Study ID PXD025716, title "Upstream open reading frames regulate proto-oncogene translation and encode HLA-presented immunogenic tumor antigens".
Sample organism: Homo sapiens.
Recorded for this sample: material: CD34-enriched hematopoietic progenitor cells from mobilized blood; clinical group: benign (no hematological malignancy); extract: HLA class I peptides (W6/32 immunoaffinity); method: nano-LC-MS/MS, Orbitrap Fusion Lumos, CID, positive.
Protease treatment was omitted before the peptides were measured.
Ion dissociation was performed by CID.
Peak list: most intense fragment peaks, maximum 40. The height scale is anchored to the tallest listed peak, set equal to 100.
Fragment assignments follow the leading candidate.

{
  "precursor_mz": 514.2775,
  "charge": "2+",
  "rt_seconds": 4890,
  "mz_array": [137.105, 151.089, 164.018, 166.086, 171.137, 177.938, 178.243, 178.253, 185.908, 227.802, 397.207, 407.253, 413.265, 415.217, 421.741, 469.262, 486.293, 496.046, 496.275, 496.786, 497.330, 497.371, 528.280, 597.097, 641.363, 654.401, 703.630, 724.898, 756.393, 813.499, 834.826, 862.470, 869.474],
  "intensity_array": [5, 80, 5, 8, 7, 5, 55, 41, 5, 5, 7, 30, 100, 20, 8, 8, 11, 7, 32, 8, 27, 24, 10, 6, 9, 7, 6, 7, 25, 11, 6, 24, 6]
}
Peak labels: 166.086 y1, 528.280 y4, 641.363 y5, 756.393 y6, 869.474 y7, 862.470 b8
What it could be:
- ASLDIKSFF, probable
Mods: none; Calculated monoisotopic mass: 1026.5386 Da; Error: +1.8 ppm; Intensity explained: 13%; Protein: SEC14-like protein 1 (SEC14L1, Q92503); Protein's organism: Homo sapiens